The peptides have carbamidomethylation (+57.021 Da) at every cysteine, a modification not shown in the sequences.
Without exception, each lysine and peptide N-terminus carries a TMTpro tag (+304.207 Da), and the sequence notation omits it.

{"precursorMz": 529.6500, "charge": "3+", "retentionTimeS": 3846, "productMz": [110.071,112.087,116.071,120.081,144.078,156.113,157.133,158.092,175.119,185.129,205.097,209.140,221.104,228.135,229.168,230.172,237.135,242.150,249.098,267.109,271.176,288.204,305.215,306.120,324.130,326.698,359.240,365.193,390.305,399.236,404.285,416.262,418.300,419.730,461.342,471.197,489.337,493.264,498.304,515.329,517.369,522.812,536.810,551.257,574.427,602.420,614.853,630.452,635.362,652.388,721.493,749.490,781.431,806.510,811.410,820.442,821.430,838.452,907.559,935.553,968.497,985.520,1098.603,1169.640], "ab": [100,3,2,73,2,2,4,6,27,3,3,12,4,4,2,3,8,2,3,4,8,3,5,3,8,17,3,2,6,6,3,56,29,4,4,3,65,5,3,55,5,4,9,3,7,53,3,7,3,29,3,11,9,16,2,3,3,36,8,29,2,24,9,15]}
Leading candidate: LALFGEHVGALR
How sure: very high, 99%
Next best: none
Chemical formula: C67[13C]7H120N18[15N]2O18; Theoretical neutral mass: 1585.9265 Da; Error: +1.1 ppm; Bonds covered: 11 of 11; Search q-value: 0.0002; From protein: RNA polymerase II-associated protein 1 (RPAP1, Q9BWH6); Position in protein: 1246-1257; Observed mass: 1585.928 Da
Ions assigned: 110.071 [immonium H]; 112.087 [immonium R-NH3]; 120.081 [immonium F]; 157.133 [int. AL-CO]; 158.092 [y1-NH3]; 175.119 [y1]; 185.129 [int. AL]; 205.097 [int. FG]; 209.140 [int. HV-CO]; 228.135 [int. VGA]; 237.135 [int. HV]; 242.150 [int. GAL]; 249.098 [int. EH-H2O]; 267.109 [int. EH]; 271.176 [y2-NH3]; 288.204 [y2]; 305.215 [whole tag]; 306.120 [int. GEH-H2O]; 324.130 [int. GEH]; 326.698 [y6^2]; 359.240 [y3]; 365.193 [int. HVGA]; 390.305 [a1]; 399.236 [y4-NH3]; 416.262 [y4]; 418.300 [b1]; 419.730 [y8^2]; 461.342 [a2]; 471.197 [int. FGEH]; 489.337 [b2]; 493.264 [y9^2]; 498.304 [y5-NH3]; 515.329 [y5]; 536.810 [b7^2]; 574.427 [a3]; 602.420 [b3]; 614.853 [b9^2]; 635.362 [y6-NH3]; 652.388 [y6]; 721.493 [a4]; 749.490 [b4]; 781.431 [y7]; 806.510 [b5]; 820.442 [y8-H2O]; 821.430 [y8-NH3]; 838.452 [y8]; 907.559 [a6]; 935.553 [b6]; 968.497 [y9-NH3]; 985.520 [y9]; 1098.603 [y10]; 1169.640 [y11]

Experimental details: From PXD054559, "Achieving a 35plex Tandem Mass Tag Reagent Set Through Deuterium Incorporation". Taxon: Homo sapiens. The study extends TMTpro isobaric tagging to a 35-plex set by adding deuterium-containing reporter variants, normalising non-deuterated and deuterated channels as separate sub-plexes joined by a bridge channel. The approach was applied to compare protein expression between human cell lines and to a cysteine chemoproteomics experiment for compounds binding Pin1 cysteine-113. Recorded for this sample: material: cells. Proteolytic enzyme: trypsin. Fragmentation technique: HCD.